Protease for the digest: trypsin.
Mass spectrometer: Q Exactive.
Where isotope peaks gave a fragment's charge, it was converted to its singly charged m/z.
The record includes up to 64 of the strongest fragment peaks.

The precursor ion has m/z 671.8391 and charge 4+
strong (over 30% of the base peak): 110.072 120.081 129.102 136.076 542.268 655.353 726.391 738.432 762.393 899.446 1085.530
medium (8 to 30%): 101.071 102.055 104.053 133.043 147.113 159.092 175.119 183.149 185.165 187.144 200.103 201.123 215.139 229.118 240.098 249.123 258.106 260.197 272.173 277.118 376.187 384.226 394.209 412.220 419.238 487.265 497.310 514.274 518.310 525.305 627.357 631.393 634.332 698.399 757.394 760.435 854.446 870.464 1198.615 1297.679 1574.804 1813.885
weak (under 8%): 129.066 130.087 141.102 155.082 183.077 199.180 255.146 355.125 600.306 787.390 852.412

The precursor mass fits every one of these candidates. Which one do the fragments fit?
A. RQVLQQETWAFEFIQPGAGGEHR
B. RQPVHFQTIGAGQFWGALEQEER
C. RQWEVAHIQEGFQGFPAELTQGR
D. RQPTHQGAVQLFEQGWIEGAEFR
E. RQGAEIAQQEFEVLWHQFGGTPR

E; RQGAEIAQQEFEVLWHQFGGTPR. Tally of matched b and y ions: 2 for A, 1 for B, 2 for C, 1 for D and 14 for E.

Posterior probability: 0.99
Interpreted peaks:
m/z 175.119: y1
m/z 272.173: y2
m/z 487.265: y5
m/z 634.332: y6
m/z 762.393: y7
m/z 899.446: y8
m/z 1085.530: y9
m/z 1198.615: y10
m/z 1297.679: y11
m/z 787.390: y13 2+
m/z 542.268: b5
m/z 655.353: b6
m/z 726.391: b7
m/z 854.446: b8
m/z 255.146: y2-NH3
m/z 1813.885: y15-NH3
m/z 514.274: a5
m/z 627.357: a6
m/z 698.399: a7
m/z 129.066: int GA
m/z 200.103: int AQ
m/z 201.123: int EV-CO
m/z 229.118: int EV
m/z 249.123: int EF-CO
m/z 277.118: int EF
m/z 376.187: int FEV
m/z 101.071: immonium Q
m/z 102.055: immonium E
m/z 110.072: immonium H
m/z 120.081: immonium F
m/z 159.092: immonium W